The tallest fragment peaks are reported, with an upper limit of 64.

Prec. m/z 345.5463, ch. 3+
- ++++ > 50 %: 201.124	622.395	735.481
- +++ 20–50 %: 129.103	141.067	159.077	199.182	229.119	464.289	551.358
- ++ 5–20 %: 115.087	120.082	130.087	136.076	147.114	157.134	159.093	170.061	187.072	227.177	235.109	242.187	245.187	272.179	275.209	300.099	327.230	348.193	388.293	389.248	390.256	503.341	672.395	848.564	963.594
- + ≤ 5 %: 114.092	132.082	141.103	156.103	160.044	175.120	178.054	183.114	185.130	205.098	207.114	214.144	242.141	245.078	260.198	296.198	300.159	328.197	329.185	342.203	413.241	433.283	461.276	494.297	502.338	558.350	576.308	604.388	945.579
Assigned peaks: y1-H2O = 129.10 | y1-NH3 = 130.09 | Imm-Y = 136.08 | y1 = 147.11 | internal-IA-CO = 157.13 | a2 = 159.08 | internal-IA = 185.13 | b2 = 187.07 | internal-LI-CO = 199.18 | internal-DL-CO = 201.12 | internal-AY-CO = 207.11 | internal-LI = 227.18 | internal-DL = 229.12 | internal-AY = 235.11 | internal-LK = 242.19 | y2 = 275.21 | b3 = 300.16 | internal-DLI = 342.20 | internal-IAY = 348.19 | y3 = 388.29 | b4 = 413.24 | internal-LIAY = 461.28 | y4 = 551.36 | y5 = 622.40 | y6 = 735.48 | y7 = 848.56 | y8-H2O = 945.58 | y8 = 963.59
Match: ADLIAYLKK (99%)
PTMs: none
Calculated monoisotopic mass: 1033.6172 Da
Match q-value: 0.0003
From protein: Cytochrome c (CYCS, P99999)

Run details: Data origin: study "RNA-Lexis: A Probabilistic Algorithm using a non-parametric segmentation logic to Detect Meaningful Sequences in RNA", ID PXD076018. The sample was sourced from Homo sapiens. Proteins were proteolysed with trypsin. Which instrument? Orbitrap Exploris 480. Fragment m/z values are singly charged equivalents where a charge could be assigned, and as recorded otherwise.